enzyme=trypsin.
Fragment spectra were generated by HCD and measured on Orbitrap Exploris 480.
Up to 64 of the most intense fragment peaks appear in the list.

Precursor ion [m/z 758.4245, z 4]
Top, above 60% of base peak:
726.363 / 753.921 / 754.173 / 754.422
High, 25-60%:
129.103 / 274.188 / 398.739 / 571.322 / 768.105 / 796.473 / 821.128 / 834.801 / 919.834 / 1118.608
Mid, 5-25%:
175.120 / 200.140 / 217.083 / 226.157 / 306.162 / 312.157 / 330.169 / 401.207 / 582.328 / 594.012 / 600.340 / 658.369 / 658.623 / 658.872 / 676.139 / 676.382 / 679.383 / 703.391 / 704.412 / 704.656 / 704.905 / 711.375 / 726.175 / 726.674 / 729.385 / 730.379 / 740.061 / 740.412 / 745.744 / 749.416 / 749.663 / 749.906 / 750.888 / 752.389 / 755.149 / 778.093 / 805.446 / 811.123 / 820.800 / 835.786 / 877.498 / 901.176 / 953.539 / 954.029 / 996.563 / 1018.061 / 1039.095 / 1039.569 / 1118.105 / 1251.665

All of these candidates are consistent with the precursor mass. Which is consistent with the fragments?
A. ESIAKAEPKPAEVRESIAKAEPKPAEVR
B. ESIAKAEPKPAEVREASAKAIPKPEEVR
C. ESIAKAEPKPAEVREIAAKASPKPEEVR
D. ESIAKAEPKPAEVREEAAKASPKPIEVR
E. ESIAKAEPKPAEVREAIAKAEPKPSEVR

A - ESIAKAEPKPAEVRESIAKAEPKPAEVR.

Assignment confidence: 0.99
Ions assigned: 175.12 (y1); 274.19 (y2); 571.32 (y5); 796.47 (y7); 398.74 (y7^2); 996.56 (y9); 594.01 (y16^3); 1039.10 (y19^2); 768.11 (y21^3); 811.12 (y22^3); 834.80 (y23^3); 877.50 (y24^3); 901.18 (y25^3); 676.14 (y25^4); 217.08 (b2); 330.17 (b3); 401.21 (b4); 600.34 (b6); 729.39 (b7); 1251.67 (b12); 753.92 (b14^2); 954.03 (b18^2); 1018.06 (b19^2); 1118.11 (b21^2); 745.74 (b21^3); 778.09 (b22^3); 820.80 (b23^3); 919.83 (b26^3); 754.42 (y14-17^2); 312.16 (b3-18); 582.33 (b6-18); 711.38 (b7-18); 754.17 (parent-17^4); 200.14 (int(AK)); 226.16 (int(PK)); 821.13 (b23^3 13C); 1118.61 (b21^2 13C)